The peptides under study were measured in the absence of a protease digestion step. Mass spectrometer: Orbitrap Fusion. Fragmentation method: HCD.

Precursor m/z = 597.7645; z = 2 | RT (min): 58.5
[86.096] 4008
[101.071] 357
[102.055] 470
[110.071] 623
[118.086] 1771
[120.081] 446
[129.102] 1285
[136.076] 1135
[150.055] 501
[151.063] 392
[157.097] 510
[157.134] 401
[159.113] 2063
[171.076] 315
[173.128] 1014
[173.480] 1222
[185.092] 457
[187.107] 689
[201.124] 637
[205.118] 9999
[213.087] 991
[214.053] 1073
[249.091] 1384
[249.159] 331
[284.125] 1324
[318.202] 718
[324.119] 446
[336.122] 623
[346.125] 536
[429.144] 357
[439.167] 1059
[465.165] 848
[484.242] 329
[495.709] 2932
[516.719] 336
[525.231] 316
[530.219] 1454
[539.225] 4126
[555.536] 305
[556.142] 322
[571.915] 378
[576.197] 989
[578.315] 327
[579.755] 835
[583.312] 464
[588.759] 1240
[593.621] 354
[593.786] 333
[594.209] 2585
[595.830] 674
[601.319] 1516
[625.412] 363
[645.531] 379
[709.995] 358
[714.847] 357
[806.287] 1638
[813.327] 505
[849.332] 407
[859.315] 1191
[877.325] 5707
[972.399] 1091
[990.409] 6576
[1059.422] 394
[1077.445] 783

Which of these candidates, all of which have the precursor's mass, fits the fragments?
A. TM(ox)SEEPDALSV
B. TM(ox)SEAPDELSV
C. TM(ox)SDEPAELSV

Choice A (TM(ox)SEEPDALSV). Matched b and y ions stand at 12 for A, 9 for B and 8 for C.

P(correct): 99%
Peaks accounted for: y2 205.118, b9 990.409, b8 877.325, imm(L/I) 86.096, b5 594.209, y1 118.086, b7 806.287, y6 601.319, b2 249.091, internal PDA 284.125, precursor-H2O²⁺ 588.759, b8-H2O 859.315, b9-H2O 972.399, internal LS-CO 173.128, internal PD 213.087, b5-H2O 576.197, b4 465.165, b10 1077.445, y3 318.202, y2-H2O 187.107, internal LS 201.124, b3 336.122, internal SEE 346.125, b8-CH4SO 813.327, imm(E) 102.055, y6-H2O 583.312, b2-CH4SO 185.092, a8 849.332, b10-H2O 1059.422, internal PDALS 484.242